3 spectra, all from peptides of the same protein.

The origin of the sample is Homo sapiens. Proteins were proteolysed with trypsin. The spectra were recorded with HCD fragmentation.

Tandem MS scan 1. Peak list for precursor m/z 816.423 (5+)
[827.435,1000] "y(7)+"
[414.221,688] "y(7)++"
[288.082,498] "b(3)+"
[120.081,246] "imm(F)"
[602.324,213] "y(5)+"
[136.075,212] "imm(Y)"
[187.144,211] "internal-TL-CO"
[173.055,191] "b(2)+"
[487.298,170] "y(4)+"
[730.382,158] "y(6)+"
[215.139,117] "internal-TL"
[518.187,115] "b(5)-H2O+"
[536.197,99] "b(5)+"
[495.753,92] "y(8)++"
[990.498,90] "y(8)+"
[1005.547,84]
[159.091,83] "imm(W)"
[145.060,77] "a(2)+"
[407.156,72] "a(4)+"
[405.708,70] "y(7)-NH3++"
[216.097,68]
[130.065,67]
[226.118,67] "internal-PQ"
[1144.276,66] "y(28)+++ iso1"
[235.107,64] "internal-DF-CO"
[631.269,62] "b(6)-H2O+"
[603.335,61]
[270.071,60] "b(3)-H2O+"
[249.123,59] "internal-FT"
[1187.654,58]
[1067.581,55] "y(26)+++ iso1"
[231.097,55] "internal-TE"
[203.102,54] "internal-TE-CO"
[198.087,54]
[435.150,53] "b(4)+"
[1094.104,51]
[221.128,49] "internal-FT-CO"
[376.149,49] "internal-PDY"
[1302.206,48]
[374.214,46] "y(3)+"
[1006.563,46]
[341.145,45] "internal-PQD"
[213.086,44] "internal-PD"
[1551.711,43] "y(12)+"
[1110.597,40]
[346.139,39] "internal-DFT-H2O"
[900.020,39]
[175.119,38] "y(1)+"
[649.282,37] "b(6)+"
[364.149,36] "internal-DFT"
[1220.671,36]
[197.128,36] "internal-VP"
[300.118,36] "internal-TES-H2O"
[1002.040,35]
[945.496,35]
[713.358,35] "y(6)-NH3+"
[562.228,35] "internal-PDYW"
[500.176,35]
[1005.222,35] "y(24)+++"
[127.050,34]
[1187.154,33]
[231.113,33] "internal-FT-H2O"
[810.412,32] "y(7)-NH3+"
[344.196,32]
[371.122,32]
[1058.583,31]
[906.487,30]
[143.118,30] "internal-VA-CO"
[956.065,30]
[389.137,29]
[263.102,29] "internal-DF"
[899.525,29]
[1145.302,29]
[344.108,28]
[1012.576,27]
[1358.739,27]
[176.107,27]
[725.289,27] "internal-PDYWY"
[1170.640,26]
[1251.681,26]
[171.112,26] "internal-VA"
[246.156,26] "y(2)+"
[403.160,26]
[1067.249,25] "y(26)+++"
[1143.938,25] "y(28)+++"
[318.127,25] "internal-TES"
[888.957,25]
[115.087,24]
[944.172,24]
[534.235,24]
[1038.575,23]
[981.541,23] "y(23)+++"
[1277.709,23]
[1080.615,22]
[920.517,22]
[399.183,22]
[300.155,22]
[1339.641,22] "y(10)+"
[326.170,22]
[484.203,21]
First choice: DGDFTLTESVAILLYLTRKYKVPDYWYPQDLQAR (prob. 99%)

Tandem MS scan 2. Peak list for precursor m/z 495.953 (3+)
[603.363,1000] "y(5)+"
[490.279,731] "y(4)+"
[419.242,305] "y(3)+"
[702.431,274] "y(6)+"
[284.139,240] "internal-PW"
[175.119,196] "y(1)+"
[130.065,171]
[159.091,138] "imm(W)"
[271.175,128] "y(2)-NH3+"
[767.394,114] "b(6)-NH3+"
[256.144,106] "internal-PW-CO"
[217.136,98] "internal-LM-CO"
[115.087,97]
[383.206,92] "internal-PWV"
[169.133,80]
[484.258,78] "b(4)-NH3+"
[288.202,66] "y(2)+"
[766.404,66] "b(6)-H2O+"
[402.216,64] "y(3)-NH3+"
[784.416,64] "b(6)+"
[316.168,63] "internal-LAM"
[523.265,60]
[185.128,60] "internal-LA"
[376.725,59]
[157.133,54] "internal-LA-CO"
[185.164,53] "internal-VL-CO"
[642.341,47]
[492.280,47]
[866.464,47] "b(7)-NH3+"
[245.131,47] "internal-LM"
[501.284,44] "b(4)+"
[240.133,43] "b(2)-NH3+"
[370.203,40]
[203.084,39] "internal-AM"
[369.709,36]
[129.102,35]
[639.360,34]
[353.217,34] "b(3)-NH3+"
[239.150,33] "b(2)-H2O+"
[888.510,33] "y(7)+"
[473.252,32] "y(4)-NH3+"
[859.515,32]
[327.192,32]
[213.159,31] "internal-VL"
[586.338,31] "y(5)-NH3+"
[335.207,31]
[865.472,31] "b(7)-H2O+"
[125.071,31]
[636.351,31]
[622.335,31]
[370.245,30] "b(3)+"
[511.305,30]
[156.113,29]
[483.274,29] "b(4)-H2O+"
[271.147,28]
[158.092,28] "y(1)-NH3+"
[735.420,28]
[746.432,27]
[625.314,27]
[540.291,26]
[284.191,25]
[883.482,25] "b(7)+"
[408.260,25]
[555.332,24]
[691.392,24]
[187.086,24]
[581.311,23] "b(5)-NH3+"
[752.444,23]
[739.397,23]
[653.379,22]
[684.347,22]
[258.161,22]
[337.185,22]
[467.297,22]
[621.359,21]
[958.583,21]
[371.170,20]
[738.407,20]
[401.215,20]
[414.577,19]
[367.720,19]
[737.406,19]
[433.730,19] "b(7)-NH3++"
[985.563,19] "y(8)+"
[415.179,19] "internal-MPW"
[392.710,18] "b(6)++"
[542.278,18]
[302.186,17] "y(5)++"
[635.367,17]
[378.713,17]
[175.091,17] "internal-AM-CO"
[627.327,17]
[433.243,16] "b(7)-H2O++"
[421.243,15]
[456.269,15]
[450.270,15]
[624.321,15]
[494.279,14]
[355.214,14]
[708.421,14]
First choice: QKLMPWVLAMIR (prob. 99%)

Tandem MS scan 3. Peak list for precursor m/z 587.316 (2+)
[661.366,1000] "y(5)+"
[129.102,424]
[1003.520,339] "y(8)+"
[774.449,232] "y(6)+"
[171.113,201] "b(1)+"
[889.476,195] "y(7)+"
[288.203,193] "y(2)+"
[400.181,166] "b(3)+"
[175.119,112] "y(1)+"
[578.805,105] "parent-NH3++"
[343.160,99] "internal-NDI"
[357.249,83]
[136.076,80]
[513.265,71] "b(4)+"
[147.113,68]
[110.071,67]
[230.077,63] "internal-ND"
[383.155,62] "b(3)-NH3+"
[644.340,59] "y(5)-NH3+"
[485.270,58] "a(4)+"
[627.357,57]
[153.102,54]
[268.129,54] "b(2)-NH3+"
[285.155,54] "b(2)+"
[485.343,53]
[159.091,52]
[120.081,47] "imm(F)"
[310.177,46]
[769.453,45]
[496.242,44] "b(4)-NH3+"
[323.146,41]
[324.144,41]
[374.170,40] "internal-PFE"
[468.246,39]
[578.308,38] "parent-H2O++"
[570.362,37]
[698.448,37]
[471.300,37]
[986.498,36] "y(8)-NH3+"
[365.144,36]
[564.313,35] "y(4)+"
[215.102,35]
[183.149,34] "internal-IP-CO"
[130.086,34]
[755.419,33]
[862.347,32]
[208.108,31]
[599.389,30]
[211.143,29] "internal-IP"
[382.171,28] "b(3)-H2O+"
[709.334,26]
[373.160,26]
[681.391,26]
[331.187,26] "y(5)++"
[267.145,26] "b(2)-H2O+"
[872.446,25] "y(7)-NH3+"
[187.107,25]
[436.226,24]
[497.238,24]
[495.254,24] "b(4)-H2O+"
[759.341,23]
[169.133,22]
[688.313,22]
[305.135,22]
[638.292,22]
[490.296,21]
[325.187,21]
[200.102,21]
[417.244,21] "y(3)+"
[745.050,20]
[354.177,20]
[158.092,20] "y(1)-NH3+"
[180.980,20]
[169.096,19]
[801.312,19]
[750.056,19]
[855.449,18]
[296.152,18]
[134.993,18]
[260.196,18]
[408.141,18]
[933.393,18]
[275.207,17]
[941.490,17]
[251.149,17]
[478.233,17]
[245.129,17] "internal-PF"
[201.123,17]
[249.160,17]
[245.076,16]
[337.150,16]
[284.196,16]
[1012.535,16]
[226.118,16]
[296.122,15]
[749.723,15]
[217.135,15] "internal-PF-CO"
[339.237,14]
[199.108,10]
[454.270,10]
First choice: (ac)-KNDIPFELR (prob. 99%)

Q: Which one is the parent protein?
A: Glutathione S-transferase theta-1 (GSTT1, P30711).

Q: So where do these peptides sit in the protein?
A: KNDIPFELR (23-31), DGDFTLTESVAILLYLTRKYKVPDYWYPQDLQAR (59-92), QKLMPWVLAMIR (229-240).

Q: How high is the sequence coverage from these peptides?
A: The coverage comes to 55 of 240 residues, or 23%.